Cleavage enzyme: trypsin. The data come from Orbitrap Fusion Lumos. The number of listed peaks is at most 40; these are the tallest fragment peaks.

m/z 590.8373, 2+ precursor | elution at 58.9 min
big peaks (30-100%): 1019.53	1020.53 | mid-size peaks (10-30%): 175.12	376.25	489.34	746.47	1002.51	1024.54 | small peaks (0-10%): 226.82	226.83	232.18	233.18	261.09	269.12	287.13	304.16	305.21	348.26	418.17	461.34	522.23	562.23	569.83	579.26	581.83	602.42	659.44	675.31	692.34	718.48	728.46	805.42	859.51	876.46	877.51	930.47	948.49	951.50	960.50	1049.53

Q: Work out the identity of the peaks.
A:
* 175.12 = y1
* 304.16 = y2
* 522.23 = y4
* 579.26 = y5
* 692.34 = y6
* 805.42 = y7
* 376.25 = b1
* 489.34 = b2
* 602.42 = b3
* 659.44 = b4
* 746.47 = b5
* 877.51 = b6
* 287.13 = y2-NH3
* 418.17 = y3-NH3
* 562.23 = y5-NH3
* 675.31 = y6-NH3
* 728.46 = b5-H2O
* 859.51 = b6-H2O
* 348.26 = a1
* 461.34 = a2
* 718.48 = a5
* 581.83 = precursor-H2O 2+
* 305.21 = intact tag

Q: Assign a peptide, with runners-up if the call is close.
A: [TMTpro]-AILGSMER [99%]

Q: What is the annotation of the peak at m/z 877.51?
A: The signal at m/z 877.51 corresponds to b6, namely the first 6 residues (AILGSM), charge 1+.

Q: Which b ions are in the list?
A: b1, b2, b3, b4, b5 and b6.

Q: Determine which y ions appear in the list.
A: y1, y2, y4, y5, y6 and y7.

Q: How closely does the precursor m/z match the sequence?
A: The calculated value is m/z 590.8376, and the resulting error is -0.5 ppm.